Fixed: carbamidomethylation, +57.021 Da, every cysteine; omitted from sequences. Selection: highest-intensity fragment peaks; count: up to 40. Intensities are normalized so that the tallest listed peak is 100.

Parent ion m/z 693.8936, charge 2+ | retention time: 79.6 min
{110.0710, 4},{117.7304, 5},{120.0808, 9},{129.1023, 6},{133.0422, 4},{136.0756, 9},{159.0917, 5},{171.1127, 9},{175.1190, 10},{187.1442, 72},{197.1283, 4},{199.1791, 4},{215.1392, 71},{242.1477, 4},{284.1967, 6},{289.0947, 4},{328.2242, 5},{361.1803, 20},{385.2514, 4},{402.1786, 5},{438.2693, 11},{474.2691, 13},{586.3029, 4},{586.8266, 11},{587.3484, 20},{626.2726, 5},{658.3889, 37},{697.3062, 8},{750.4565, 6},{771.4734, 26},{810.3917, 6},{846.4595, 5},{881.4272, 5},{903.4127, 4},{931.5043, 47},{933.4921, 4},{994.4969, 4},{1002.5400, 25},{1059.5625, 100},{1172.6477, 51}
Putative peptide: TLLGACLALIGER, very high, 99%
PTMs: only the fixed ones
Molecular formula: C60H107N17O18S
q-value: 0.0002
Protein match: Serum paraoxonase/lactonase 3 (Pon3, Q62087)
Protein positions: 8-20
Precursor neutral mass: 1385.773 Da
Residues whose order the peaks leave open: T1-L2, G11-E12
Labelled peaks:
{110.0710, 4} <none>,{117.7304, 5} <none>,{120.0808, 9} <none>,{129.1023, 6} <none>,{133.0422, 4} <imm(C(cam))>,{136.0756, 9} <none>,{159.0917, 5} <none>,{171.1127, 9} <int. LG>,{175.1190, 10} <y1>,{187.1442, 72} <a2>,{197.1283, 4} <b2-H2O>,{199.1791, 4} <none>,{215.1392, 71} <b2>,{242.1477, 4} <none>,{284.1967, 6} <int. LLG>,{289.0947, 4} <int. GAC>,{328.2242, 5} <b3>,{361.1803, 20} <y3>,{385.2514, 4} <none>,{402.1786, 5} <int. LGAC>,{438.2693, 11} <b5-H2O>,{474.2691, 13} <y4>,{586.3029, 4} <none>,{586.8266, 11} <y11++>,{587.3484, 20} <y5>,{626.2726, 5} <none>,{658.3889, 37} <y6>,{697.3062, 8} <none>,{750.4565, 6} <none>,{771.4734, 26} <y7>,{810.3917, 6} <none>,{846.4595, 5} <none>,{881.4272, 5} <none>,{903.4127, 4} <none>,{931.5043, 47} <y8>,{933.4921, 4} <none>,{994.4969, 4} <none>,{1002.5400, 25} <y9>,{1059.5625, 100} <y10>,{1172.6477, 51} <y11>

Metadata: Species sampled: Mus musculus. Conditions of this sample: material: primary myoblasts; genotype: floxed control (Tnf flox); time: 2 days differentiation; extract: cytoplasmic protein fraction. Protein cleavage by trypsin. Instrument = Orbitrap Exploris 480; fragmentation = HCD.